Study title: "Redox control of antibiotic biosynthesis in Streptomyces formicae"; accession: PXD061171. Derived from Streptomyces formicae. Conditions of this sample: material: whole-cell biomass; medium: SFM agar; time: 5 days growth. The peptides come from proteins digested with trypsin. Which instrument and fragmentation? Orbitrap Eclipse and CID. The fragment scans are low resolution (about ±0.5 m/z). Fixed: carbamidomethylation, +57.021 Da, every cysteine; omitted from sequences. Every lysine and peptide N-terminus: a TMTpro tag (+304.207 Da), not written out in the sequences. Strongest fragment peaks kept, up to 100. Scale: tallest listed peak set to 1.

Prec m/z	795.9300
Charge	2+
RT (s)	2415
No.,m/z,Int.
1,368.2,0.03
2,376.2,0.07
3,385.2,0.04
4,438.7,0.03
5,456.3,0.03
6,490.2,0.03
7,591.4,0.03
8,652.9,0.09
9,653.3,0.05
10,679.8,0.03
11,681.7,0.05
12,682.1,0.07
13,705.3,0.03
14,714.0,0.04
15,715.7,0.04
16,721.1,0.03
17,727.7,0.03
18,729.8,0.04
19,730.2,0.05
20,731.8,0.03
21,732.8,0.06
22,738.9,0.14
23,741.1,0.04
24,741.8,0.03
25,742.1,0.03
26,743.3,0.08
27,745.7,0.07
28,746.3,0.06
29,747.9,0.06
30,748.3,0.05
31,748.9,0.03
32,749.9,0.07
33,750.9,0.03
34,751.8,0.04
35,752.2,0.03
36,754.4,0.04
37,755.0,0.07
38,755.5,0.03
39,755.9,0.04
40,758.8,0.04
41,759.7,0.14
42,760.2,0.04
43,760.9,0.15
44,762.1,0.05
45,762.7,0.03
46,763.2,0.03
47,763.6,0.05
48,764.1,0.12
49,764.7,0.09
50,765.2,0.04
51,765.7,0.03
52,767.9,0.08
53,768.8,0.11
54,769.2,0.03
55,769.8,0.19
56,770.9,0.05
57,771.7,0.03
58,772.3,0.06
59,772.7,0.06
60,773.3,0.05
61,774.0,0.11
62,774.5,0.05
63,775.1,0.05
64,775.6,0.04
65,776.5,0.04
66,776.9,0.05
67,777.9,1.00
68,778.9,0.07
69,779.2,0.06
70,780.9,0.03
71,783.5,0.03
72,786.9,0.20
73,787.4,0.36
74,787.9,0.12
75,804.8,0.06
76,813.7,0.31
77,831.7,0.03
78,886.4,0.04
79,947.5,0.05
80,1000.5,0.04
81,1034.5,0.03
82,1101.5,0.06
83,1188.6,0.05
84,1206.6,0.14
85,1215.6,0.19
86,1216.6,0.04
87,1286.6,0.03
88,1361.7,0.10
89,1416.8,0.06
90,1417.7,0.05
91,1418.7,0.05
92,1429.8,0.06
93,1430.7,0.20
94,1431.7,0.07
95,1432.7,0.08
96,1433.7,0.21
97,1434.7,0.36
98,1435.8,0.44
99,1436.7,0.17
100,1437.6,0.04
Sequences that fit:
- ANTNNGASTAPLR (good, 90%)
Mods: only the fixed ones
Chemical formula: C59[13C]7H112N20[15N]2O23
Bond coverage: 9 of 12
Source protein: DNA-directed RNA polymerase subunit beta (rpoB, A0A291QE99)
Position in protein: 10-22
Taxon: Streptomyces formicae
Peptide ends: one end was not made by the enzyme
Residues the ladder does not order: N5-A7, P11-L12
Peak identities: y3-NH3 at 368.2; b1 at 376.2; y3 at 385.2; y4 at 456.3; b2 at 490.2; b3 at 591.4; b4 at 705.3; y8-H2O at 754.4; parent-H2O++ at 787.4; y9 at 886.4; b7 at 947.5; y10 at 1000.5; b8 at 1034.5; y11 at 1101.5; b10-H2O at 1188.6; b10 at 1206.6; y12 at 1215.6; y12 13C at 1216.6; b11-NH3 at 1286.6; b12 at 1416.8; b12 13C at 1417.7